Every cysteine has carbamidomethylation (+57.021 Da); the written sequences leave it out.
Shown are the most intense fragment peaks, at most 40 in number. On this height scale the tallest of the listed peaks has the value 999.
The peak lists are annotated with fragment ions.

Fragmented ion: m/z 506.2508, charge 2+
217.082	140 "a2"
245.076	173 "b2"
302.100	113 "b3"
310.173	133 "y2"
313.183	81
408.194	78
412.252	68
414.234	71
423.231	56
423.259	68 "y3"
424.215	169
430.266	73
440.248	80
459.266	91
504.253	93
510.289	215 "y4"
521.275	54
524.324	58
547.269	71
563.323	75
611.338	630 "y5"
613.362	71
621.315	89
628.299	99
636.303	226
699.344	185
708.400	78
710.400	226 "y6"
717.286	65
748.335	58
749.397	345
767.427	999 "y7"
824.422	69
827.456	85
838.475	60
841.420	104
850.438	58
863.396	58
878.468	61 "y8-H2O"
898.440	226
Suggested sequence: DEGVTSLYK
ID confidence: 0.99
Not ruled out: none
Molecular formula: C44H70N10O17
Calculated mass: 1010.4920 Da
Precursor error: -4.9 ppm
Explained intensity: 48%
Bonds covered: 6 of 8
Source protein: Mitochondrial carnitine/acylcarnitine carrier protein (SLC25A20, O43772)
Order not shown by the fragments: D1-E2, Y8-K9

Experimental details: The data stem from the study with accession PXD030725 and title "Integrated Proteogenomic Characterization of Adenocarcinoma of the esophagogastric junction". The origin of the sample is Homo sapiens. Sample conditions: material: esophagogastric junction tissue. Digestion: trypsin. MS instrument: autoflex.